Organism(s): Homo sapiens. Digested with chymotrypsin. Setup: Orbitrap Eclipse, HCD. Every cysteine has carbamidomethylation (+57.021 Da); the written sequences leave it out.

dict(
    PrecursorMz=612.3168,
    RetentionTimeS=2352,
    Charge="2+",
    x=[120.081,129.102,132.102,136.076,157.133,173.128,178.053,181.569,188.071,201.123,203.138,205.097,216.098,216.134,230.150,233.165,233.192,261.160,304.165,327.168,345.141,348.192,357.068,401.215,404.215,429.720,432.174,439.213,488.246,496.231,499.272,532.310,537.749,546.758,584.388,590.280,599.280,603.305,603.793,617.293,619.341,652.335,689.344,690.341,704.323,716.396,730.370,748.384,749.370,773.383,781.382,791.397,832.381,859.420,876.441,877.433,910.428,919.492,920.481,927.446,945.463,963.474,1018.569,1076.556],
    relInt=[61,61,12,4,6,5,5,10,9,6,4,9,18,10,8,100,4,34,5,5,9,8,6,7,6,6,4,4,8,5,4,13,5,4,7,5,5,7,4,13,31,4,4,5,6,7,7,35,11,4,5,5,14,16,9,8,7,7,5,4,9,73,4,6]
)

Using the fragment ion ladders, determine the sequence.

The neutral mass of the precursor (m/z 612.3168, 2+) is 1222.619 Da.

Beginning at water plus a proton (19.018), read the y ions from the C-terminus:
y1 132.102: +113.084 = L/I
y2 203.138: +71.036 = A
y? 404.215: +201.077 = possibly N + S
y? 532.310: +128.095 = K
y? 619.341: +87.031 = S
y? 748.384: +129.043 = E
y? 876.441: +128.057 = Q
y? 963.474: +87.033 = S
y? 1076.556: +113.082 = L/I
Whole peptide (MH+) minus the last y ion: 147.07 = F

The b ions, taken from the N-terminus, build up from a proton (1.007):
b2 261.160: +260.153 = possibly F + L/I
b3 348.192: +87.032 = S
b? 877.433: +529.241 = a gap of unknown composition

Between the cleavages of b 877.433 and y 404.215, by the precursor mass: 57.01 = G
Between the cleavages of b 877.433 and y 203.138, by the precursor mass: 144.06 = possibly G + S

That gives FLSQESKG{144.06}AL; these steps do not settle the rest. Leu and Ile weigh the same, so both are written L.

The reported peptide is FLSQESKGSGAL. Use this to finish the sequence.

144.06 = SG (calculated 144.053)
Total: 1222.619 Da calculated, 1222.619 Da from the precursor.

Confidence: secure
Peaks accounted for:
- 233.165: a2
- 963.474: y10
- 120.081: immonium F
- 748.384: y8
- 261.160: b2
- 619.341: y7
- 216.098: int SQ
- 532.310: y6
- 132.102: y1
- 216.134: int SK
- 945.463: y10-H2O
- 345.141: int SQE
- 876.441: y9
- 877.433: b8
- 348.192: b3
- 730.370: y8-H2O
- 603.305: precursor-H2O²⁺
- 404.215: y5
- 1076.556: y11
- 201.123: int LS
- 429.720: y9-H2O²⁺
- 173.128: int LS-CO
- 432.174: int SQES
- 203.138: y2